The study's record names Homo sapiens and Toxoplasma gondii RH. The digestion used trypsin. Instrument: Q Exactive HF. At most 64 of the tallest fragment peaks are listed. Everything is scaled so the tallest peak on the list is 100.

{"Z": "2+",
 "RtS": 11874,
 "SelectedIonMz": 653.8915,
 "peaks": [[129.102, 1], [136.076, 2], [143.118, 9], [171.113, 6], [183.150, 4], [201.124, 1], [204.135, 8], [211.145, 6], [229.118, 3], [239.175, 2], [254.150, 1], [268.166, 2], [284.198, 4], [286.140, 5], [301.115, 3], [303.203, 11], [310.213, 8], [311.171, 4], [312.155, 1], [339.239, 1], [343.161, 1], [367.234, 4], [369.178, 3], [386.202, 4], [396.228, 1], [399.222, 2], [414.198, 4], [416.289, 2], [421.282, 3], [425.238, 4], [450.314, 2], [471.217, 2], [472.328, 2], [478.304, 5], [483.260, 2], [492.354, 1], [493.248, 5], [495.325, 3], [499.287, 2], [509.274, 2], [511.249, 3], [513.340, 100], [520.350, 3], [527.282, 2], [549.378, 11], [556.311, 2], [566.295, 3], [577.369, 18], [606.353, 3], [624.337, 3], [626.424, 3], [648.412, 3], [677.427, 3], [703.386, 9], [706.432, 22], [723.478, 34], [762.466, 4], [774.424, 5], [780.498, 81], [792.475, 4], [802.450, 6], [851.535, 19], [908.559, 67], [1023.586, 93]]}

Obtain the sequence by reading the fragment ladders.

The precursor is at m/z 653.8915, its charge is 2+, and its neutral mass is 1305.768 Da.

Reading from the C-terminal end, the y series starts at water plus a proton (19.018):
y2 204.135: +185.117 = a gap, perhaps G + K
y3 303.203: +99.068 = V
y4 416.289: +113.086 = L/I
y5 513.340: +97.051 = P
y6 626.424: +113.084 = L/I
y7 723.478: +97.054 = P
y8 780.498: +57.020 = G
y9 851.535: +71.037 = A
y10 908.559: +57.024 = G
y11 1023.586: +115.027 = D
Whole peptide (MH+) minus the last y ion: 283.19 = residues not identified by this step

In the b series, reading runs from the N-terminus and begins at a proton (1.007):
b2 171.113: +170.106 = a gap, perhaps A + V, or G + L/I
b3 284.198: +113.085 = L/I
b4 399.222: +115.024 = D
b(n) 527.282: +128.060 = a gap, perhaps Q, or A + G

That gives <gap 170.106>LDGAGPLPLV<gap 185.117>; these steps do not settle the rest. L stands for leucine or isoleucine, which have the same mass.

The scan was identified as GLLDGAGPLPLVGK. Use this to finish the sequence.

170.106 = GL (calculated 170.106)
185.117 = GK (calculated 185.116)
Total: 1305.766 Da calculated, 1305.768 Da from the precursor.

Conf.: firm
Peak labels: 204.135 (y2), 303.203 (y3), 416.289 (y4), 513.340 (y5), 626.424 (y6), 723.478 (y7), 780.498 (y8), 851.535 (y9), 908.559 (y10), 1023.586 (y11), 171.113 (b2), 284.198 (b3), 399.222 (b4), 527.282 (b6), 129.102 (y1-18), 509.274 (b6-18), 566.295 (b7-18), 143.118 (a2), 499.287 (a6), 183.150 (internal PL-28), 201.124 (internal LD-28), 211.145 (internal PL), 229.118 (internal LD), 268.166 (internal GPL), 286.140 (internal LDG), 301.115 (internal DGAG), 310.213 (internal PLV), 367.234 (internal PLVG), 421.282 (internal PLPL), 520.350 (internal PLPLV), 577.369 (internal PLPLVG)